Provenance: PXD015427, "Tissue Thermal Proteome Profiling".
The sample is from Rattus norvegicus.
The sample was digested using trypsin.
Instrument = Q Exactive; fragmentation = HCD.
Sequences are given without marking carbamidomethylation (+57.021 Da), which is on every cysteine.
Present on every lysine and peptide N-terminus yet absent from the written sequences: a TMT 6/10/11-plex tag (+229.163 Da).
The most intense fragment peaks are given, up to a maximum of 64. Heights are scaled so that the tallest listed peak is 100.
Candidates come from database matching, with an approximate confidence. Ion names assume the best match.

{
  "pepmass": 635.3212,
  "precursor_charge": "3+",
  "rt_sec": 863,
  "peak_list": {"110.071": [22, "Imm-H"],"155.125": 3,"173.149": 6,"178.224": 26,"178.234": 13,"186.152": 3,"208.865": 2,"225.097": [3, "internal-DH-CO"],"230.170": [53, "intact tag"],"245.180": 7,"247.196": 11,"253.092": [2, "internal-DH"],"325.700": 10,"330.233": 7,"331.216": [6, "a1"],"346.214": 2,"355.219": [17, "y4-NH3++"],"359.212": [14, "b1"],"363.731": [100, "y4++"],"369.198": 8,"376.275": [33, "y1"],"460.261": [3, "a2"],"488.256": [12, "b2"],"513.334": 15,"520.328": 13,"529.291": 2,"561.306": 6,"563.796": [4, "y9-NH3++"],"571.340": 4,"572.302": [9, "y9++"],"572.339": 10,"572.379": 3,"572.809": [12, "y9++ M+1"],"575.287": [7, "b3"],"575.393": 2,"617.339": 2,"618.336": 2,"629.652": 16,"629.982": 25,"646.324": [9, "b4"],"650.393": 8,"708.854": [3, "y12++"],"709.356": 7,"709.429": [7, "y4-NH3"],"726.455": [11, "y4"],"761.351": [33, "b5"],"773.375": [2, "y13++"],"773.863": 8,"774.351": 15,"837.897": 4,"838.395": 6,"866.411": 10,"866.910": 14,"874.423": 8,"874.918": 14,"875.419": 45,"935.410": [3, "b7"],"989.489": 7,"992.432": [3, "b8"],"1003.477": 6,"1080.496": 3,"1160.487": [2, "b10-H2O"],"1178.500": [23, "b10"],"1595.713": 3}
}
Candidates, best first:
* EESADSSGADHGRK (0.99)
Modified residues: only the fixed ones
Molecular formula: C71[13C]8H128N22[15N]2O30
Error: -1.0 ppm
Intensity explained: 52%
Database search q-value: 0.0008
Protein: Protein kintoun (Dnaaf2, Q5FVL7)
Position in protein: 389-402
Precursor neutral mass: 1902.942 Da
Stretches of unproven order: A9-D10, H11-R13